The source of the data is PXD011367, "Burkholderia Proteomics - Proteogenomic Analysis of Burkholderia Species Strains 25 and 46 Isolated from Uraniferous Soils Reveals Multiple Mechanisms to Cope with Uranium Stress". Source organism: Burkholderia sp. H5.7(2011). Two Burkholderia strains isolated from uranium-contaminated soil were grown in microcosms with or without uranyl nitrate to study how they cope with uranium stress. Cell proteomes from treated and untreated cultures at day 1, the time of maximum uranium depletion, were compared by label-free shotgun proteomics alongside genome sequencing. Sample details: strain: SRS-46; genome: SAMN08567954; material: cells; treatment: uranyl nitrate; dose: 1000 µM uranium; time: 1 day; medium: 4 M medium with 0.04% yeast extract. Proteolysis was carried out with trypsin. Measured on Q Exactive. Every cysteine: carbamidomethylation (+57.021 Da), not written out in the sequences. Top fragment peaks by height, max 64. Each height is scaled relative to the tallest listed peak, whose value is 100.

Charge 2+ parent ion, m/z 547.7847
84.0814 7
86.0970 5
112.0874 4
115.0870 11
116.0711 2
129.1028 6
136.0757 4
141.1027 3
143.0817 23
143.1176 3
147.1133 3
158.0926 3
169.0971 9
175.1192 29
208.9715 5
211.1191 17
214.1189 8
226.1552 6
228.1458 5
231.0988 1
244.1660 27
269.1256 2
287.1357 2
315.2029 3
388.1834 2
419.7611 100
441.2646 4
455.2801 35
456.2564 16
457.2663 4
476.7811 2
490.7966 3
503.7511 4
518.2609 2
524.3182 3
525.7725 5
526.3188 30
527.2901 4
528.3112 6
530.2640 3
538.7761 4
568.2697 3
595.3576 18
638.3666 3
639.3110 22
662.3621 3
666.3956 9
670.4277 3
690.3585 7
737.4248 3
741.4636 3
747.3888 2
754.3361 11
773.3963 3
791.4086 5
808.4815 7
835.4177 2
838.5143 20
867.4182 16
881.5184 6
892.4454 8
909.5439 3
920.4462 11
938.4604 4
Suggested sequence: ARIDAYTER (very high)
Modified residues: none; Molecular formula: C46H75N15O16; Cleavages seen: 7 of 8
Ions assigned:
86.0970 → immonium L/I
112.0874 → immonium R-NH3
136.0757 → immonium Y
158.0926 → y(1)-NH3
175.1192 → y(1)
211.1191 → b(2)-NH3
228.1458 → b(2)
287.1357 → y(2)-NH3
388.1834 → y(3)-NH3
456.2564 → b(4)
503.7511 → y(8)-NH3++
527.2901 → b(5)
538.7761 → precursor-H2O++
568.2697 → y(4)
639.3110 → y(5)
662.3621 → a(6)
690.3585 → b(6)
754.3361 → y(6)
773.3963 → b(7)-H2O
791.4086 → b(7)
867.4182 → y(7)
920.4462 → b(8)